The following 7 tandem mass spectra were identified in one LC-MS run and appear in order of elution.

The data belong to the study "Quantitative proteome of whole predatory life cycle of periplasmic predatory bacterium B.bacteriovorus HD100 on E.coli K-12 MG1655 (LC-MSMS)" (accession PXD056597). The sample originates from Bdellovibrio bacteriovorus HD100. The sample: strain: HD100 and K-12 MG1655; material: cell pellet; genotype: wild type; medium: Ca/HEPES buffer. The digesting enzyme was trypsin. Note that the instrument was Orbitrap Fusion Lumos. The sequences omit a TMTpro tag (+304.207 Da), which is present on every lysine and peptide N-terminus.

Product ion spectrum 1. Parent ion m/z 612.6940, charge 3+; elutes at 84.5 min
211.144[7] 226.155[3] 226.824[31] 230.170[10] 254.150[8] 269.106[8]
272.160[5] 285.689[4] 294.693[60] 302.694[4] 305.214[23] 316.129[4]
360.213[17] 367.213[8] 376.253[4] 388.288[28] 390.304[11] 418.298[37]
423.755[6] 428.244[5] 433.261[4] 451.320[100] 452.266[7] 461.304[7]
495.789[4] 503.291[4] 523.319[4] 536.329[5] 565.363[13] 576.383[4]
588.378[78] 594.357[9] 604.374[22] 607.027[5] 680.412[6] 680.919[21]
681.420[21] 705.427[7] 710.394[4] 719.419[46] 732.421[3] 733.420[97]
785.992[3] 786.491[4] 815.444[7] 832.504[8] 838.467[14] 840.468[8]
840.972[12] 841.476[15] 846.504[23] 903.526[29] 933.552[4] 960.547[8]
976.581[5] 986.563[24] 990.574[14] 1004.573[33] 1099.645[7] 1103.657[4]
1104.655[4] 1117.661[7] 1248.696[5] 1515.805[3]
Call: LWEIGTIMHK (0.99)
Modified residues: only the fixed ones
Explained intensity: 70%
Backbone bonds with an ion: 9 of 9
From protein: Chemotaxis protein (B9G79_11460, A0A1Z3N9I8)
Position in protein: 160-169
Precursor neutral mass: 1835.060 Da
Peak assignments:
211.144[7][none] 226.155[3][none] 226.824[31][none] 230.170[10][none] 254.150[8][int. IGT-H2O] 269.106[8][int. MH]
272.160[5][int. IGT] 285.689[4][none] 294.693[60][y(2)²⁺] 302.694[4][none] 305.214[23][cleaved tag] 316.129[4][int. WE]
360.213[17][y(3)²⁺] 367.213[8][none] 376.253[4][none] 388.288[28][none] 390.304[11][a(1)] 418.298[37][b(1)]
423.755[6][none] 428.244[5][none] 433.261[4][none] 451.320[100][y(1)] 452.266[7][none] 461.304[7][none]
495.789[4][y(6)²⁺] 503.291[4][none] 523.319[4][none] 536.329[5][none] 565.363[13][none] 576.383[4][a(2)]
588.378[78][y(2)] 594.357[9][none] 604.374[22][b(2)] 607.027[5][none] 680.412[6][none] 680.919[21][none]
681.420[21][none] 705.427[7][a(3)] 710.394[4][none] 719.419[46][y(3)] 732.421[3][none] 733.420[97][b(3)]
785.992[3][none] 786.491[4][none] 815.444[7][none] 832.504[8][y(4)] 838.467[14][none] 840.468[8][none]
840.972[12][none] 841.476[15][none] 846.504[23][b(4)] 903.526[29][b(5)] 933.552[4][y(5)] 960.547[8][none]
976.581[5][a(6)] 986.563[24][b(6)-H2O] 990.574[14][y(6)] 1004.573[33][b(6)] 1099.645[7][b(7)-H2O] 1103.657[4][y(7)]
1104.655[4][y(7) M+1] 1117.661[7][b(7)] 1248.696[5][b(8)] 1515.805[3][none]

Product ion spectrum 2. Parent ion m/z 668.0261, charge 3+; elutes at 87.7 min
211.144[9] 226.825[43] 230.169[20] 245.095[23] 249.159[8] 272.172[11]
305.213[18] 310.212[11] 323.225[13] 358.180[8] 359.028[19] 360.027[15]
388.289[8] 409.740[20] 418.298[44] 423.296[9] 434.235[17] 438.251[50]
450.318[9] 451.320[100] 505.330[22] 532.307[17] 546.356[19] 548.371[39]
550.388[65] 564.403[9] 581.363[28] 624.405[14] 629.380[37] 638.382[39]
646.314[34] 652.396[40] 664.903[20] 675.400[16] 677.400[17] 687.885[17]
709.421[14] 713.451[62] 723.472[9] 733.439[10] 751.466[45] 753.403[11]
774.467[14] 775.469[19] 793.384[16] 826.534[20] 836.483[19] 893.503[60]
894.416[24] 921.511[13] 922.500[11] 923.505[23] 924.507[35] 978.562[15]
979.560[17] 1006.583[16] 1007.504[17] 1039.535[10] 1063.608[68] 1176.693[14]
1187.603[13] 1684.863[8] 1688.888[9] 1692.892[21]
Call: LSFVPM(ox)ITFPDATSR (0.99)
Modified residues: oxidation on M6
Explained intensity: 19%
Backbone bonds with an ion: 8 of 14
From protein: Outer membrane protein beta-barrel domain-containing protein (Bd1100, Q6MNX7)
Position in protein: 114-128
Precursor neutral mass: 2001.056 Da
Peak assignments:
211.144[9][none] 226.825[43][none] 230.169[20][none] 245.095[23][none] 249.159[8][none] 272.172[11][none]
305.213[18][cleaved tag] 310.212[11][none] 323.225[13][none] 358.180[8][none] 359.028[19][none] 360.027[15][none]
388.289[8][none] 409.740[20][none] 418.298[44][b(1)] 423.296[9][none] 434.235[17][y(4)] 438.251[50][none]
450.318[9][none] 451.320[100][none] 505.330[22][b(2)] 532.307[17][none] 546.356[19][none] 548.371[39][none]
550.388[65][none] 564.403[9][none] 581.363[28][none] 624.405[14][a(3)] 629.380[37][none] 638.382[39][none]
646.314[34][y(6)] 652.396[40][b(3)] 664.903[20][none] 675.400[16][none] 677.400[17][none] 687.885[17][none]
709.421[14][none] 713.451[62][none] 723.472[9][a(4)] 733.439[10][none] 751.466[45][b(4)] 753.403[11][none]
774.467[14][none] 775.469[19][none] 793.384[16][y(7)] 826.534[20][none] 836.483[19][none] 893.503[60][none]
894.416[24][none] 921.511[13][none] 922.500[11][none] 923.505[23][none] 924.507[35][none] 978.562[15][none]
979.560[17][none] 1006.583[16][none] 1007.504[17][y(9)] 1039.535[10][none] 1063.608[68][none] 1176.693[14][none]
1187.603[13][y(11)-CH4SO] 1684.863[8][none] 1688.888[9][none] 1692.892[21][none]
Further peaks fit a co-eluting peptide: LYGPTGIGILYVK, charge 3, m/z 668.08; its peaks: 451.320: y(1), 550.388: y(2), 581.363: b(2), 638.382: b(3), 713.451: y(3), 826.534: y(4), 836.483: b(5), 893.503: b(6), 1006.583: b(7), 1063.608: b(8), 1176.693: b(9)

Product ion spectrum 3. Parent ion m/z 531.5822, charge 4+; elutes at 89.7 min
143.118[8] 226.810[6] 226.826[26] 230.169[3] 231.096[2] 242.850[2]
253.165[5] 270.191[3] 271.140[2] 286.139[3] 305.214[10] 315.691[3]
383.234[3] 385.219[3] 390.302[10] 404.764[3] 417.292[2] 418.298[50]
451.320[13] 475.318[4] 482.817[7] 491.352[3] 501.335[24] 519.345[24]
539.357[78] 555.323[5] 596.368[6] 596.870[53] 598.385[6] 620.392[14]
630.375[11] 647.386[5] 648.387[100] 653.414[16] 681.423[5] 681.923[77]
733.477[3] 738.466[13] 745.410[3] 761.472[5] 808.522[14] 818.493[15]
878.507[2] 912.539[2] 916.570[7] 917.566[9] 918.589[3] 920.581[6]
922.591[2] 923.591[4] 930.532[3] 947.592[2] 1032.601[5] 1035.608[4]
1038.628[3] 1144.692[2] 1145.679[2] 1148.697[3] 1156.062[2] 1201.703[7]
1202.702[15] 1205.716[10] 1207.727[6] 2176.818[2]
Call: LTEIGLDLRPLFK (0.99)
Modified residues: only the fixed ones
Explained intensity: 75%
Backbone bonds with an ion: 11 of 12
From protein: Orotate phosphoribosyltransferase (pyrE, Q6MP84)
Position in protein: 163-175
Precursor neutral mass: 2122.300 Da
Peak assignments:
143.118[8][none] 226.810[6][none] 226.826[26][none] 230.169[3][none] 231.096[2][int. TE] 242.850[2][none]
253.165[5][none] 270.191[3][int. LR] 271.140[2][none] 286.139[3][int. GLD] 305.214[10][cleaved tag] 315.691[3][none]
383.234[3][none] 385.219[3][int. DLR] 390.302[10][a(1)] 404.764[3][y(4)²⁺] 417.292[2][none] 418.298[50][b(1)]
451.320[13][y(1)] 475.318[4][none] 482.817[7][y(5)²⁺] 491.352[3][a(2)] 501.335[24][b(2)-H2O] 519.345[24][b(2)]
539.357[78][y(6)²⁺] 555.323[5][none] 596.368[6][none] 596.870[53][y(7)²⁺] 598.385[6][y(2)] 620.392[14][a(3)]
630.375[11][b(3)-H2O] 647.386[5][none] 648.387[100][b(3)] 653.414[16][y(8)²⁺] 681.423[5][none] 681.923[77][y(9)²⁺]
733.477[3][a(4)] 738.466[13][y(10)²⁺] 745.410[3][none] 761.472[5][b(4)] 808.522[14][y(4)] 818.493[15][b(5)]
878.507[2][none] 912.539[2][none] 916.570[7][none] 917.566[9][none] 918.589[3][none] 920.581[6][none]
922.591[2][none] 923.591[4][none] 930.532[3][none] 947.592[2][y(5)-NH3] 1032.601[5][none] 1035.608[4][none]
1038.628[3][none] 1144.692[2][none] 1145.679[2][none] 1148.697[3][none] 1156.062[2][none] 1201.703[7][none]
1202.702[15][none] 1205.716[10][none] 1207.727[6][none] 2176.818[2][none]

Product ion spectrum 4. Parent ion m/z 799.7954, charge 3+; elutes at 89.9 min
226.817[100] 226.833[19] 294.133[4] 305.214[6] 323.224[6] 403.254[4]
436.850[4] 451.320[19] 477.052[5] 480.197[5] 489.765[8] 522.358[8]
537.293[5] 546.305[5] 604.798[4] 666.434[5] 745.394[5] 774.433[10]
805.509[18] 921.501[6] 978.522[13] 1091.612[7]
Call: SPVDAFGLM(ox)QLLPSVAK (0.90)
Modified residues: oxidation on M9
Explained intensity: 34%
Backbone bonds with an ion: 7 of 16
From protein: Soluble lytic murein transglycosylase (Bd1285, Q6MNH0)
Position in protein: 617-633
Precursor neutral mass: 2396.364 Da
Peak assignments:
226.817[100][none] 226.833[19][none] 294.133[4][none] 305.214[6][cleaved tag] 323.224[6][none] 403.254[4][y(5)²⁺]
436.850[4][none] 451.320[19][y(1)] 477.052[5][none] 480.197[5][none] 489.765[8][none] 522.358[8][y(2)]
537.293[5][none] 546.305[5][none] 604.798[4][none] 666.434[5][none] 745.394[5][none] 774.433[10][b(5)]
805.509[18][y(5)] 921.501[6][b(6)] 978.522[13][b(7)] 1091.612[7][b(8)]

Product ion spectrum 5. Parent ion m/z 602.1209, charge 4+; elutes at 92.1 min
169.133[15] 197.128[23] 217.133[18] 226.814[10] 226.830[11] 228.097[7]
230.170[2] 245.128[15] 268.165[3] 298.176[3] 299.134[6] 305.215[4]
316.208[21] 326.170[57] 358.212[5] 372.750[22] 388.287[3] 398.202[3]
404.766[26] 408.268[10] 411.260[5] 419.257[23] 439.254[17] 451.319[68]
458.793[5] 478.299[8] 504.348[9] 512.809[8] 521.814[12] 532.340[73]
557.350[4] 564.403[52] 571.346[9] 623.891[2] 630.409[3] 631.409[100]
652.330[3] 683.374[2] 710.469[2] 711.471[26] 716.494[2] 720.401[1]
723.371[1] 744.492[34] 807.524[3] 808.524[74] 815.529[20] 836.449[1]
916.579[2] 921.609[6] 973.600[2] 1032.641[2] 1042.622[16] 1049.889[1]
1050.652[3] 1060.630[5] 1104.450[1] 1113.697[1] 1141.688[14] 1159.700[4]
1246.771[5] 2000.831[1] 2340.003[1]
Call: NIVIATGSVPVELPFLK (0.99)
Modified residues: only the fixed ones
Explained intensity: 81%
Backbone bonds with an ion: 15 of 16
From protein: Dihydrolipoyl dehydrogenase (lpdA, Q6MJP0)
Position in protein: 141-157
Precursor neutral mass: 2404.454 Da
Peak assignments:
169.133[15][int. VP-CO] 197.128[23][int. VP] 217.133[18][int. PF-CO] 226.814[10][none] 226.830[11][none] 228.097[7][none]
230.170[2][none] 245.128[15][int. PF] 268.165[3][none] 298.176[3][none] 299.134[6][none] 305.215[4][cleaved tag]
316.208[21][none] 326.170[57][int. PVE] 358.212[5][int. LPF] 372.750[22][none] 388.287[3][none] 398.202[3][none]
404.766[26][y(4)²⁺] 408.268[10][none] 411.260[5][none] 419.257[23][b(1)] 439.254[17][int. PVEL] 451.319[68][y(1)]
458.793[5][none] 478.299[8][none] 504.348[9][a(2)] 512.809[8][none] 521.814[12][none] 532.340[73][b(2)]
557.350[4][none] 564.403[52][y(2)] 571.346[9][none] 623.891[2][y(8)²⁺] 630.409[3][none] 631.409[100][b(3)]
652.330[3][none] 683.374[2][int. PVELPF] 710.469[2][none] 711.471[26][y(3)] 716.494[2][a(4)] 720.401[1][none]
723.371[1][none] 744.492[34][b(4)] 807.524[3][none] 808.524[74][y(4)] 815.529[20][b(5)] 836.449[1][none]
916.579[2][b(6)] 921.609[6][y(5)] 973.600[2][b(7)] 1032.641[2][y(6)-H2O] 1042.622[16][b(8)-H2O] 1049.889[1][none]
1050.652[3][y(6)] 1060.630[5][b(8)] 1104.450[1][none] 1113.697[1][none] 1141.688[14][b(9)-H2O] 1159.700[4][b(9)]
1246.771[5][y(8)] 2000.831[1][none] 2340.003[1][none]

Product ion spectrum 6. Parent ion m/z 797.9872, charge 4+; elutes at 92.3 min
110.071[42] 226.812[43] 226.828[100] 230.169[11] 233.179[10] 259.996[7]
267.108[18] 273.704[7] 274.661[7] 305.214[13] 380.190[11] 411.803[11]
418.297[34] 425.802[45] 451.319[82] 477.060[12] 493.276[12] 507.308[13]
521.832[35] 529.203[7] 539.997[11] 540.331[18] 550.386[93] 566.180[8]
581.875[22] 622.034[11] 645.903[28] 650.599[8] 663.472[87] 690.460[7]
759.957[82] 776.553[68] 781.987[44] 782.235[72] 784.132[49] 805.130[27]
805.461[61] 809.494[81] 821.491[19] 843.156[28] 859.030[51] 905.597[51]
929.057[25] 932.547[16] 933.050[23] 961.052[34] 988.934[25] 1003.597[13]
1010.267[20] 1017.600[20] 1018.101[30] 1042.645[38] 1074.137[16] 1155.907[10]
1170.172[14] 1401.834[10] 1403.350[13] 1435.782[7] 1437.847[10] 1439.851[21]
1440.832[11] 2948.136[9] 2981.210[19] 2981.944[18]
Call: IKPSQQLDVVM(ox)GLLHEIIVK (0.99)
Modified residues: oxidation on M11
Explained intensity: 68%
Backbone bonds with an ion: 16 of 19
From protein: Molybdopterin oxidoreductase, iron-sulfur binding subunit (hmoA, Q6MML9)
Position in protein: 305-324
Precursor neutral mass: 3187.920 Da
Peak assignments:
110.071[42][Imm-H] 226.812[43][none] 226.828[100][none] 230.169[11][none] 233.179[10][none] 259.996[7][none]
267.108[18][int. HE] 273.704[7][none] 274.661[7][none] 305.214[13][cleaved tag] 380.190[11][int. LHE] 411.803[11][none]
418.297[34][b(1)] 425.802[45][b(2)²⁺] 451.319[82][y(1)] 477.060[12][none] 493.276[12][int. LLHE] 507.308[13][none]
521.832[35][y(6)²⁺] 529.203[7][none] 539.997[11][none] 540.331[18][none] 550.386[93][y(2)] 566.180[8][none]
581.875[22][b(5)²⁺] 622.034[11][none] 645.903[28][b(6)²⁺] 650.599[8][none] 663.472[87][y(3)] 690.460[7][none]
759.957[82][b(8)²⁺] 776.553[68][y(4)] 781.987[44][precursor-CH4SO⁴⁺] 782.235[72][precursor-CH4SO⁴⁺ M+1] 784.132[49][none] 805.130[27][b(16)³⁺]
805.461[61][b(16)³⁺ M+1] 809.494[81][b(9)²⁺] 821.491[19][none] 843.156[28][none] 859.030[51][b(10)²⁺] 905.597[51][y(5)]
929.057[25][none] 932.547[16][b(11)²⁺] 933.050[23][b(11)²⁺ M+1] 961.052[34][b(12)²⁺] 988.934[25][none] 1003.597[13][none]
1010.267[20][none] 1017.600[20][b(13)²⁺] 1018.101[30][b(13)²⁺ M+1] 1042.645[38][y(6)] 1074.137[16][b(14)²⁺] 1155.907[10][none]
1170.172[14][y(18)²⁺] 1401.834[10][none] 1403.350[13][none] 1435.782[7][none] 1437.847[10][none] 1439.851[21][none]
1440.832[11][none] 2948.136[9][none] 2981.210[19][none] 2981.944[18][none]

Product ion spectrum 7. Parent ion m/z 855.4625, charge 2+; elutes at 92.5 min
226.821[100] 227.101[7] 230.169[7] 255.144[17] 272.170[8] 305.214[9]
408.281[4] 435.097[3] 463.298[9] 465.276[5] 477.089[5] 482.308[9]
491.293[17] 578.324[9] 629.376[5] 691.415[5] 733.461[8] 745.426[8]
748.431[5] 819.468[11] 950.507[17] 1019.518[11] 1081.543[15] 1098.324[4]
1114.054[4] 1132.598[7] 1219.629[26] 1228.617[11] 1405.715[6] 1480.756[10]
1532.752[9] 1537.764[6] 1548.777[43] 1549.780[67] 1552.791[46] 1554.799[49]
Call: WSLGAMMFPLPR (0.99)
Modified residues: only the fixed ones
Explained intensity: 34%
Backbone bonds with an ion: 9 of 11
From protein: Uncharacterized protein (Bd2525, Q6MK85)
Position in protein: 355-366
Precursor neutral mass: 1708.910 Da
Peak assignments:
226.821[100][none] 227.101[7][none] 230.169[7][none] 255.144[17][y(2)-NH3] 272.170[8][y(2)] 305.214[9][cleaved tag]
408.281[4][none] 435.097[3][none] 463.298[9][a(1)] 465.276[5][y(4)-NH3] 477.089[5][none] 482.308[9][y(4)]
491.293[17][b(1)] 578.324[9][b(2)] 629.376[5][y(5)] 691.415[5][b(3)] 733.461[8][none] 745.426[8][none]
748.431[5][b(4)] 819.468[11][b(5)] 950.507[17][b(6)] 1019.518[11][y(9)] 1081.543[15][b(7)] 1098.324[4][none]
1114.054[4][none] 1132.598[7][y(10)] 1219.629[26][y(11)] 1228.617[11][b(8)] 1405.715[6][none] 1480.756[10][none]
1532.752[9][none] 1537.764[6][none] 1548.777[43][none] 1549.780[67][none] 1552.791[46][none] 1554.799[49][none]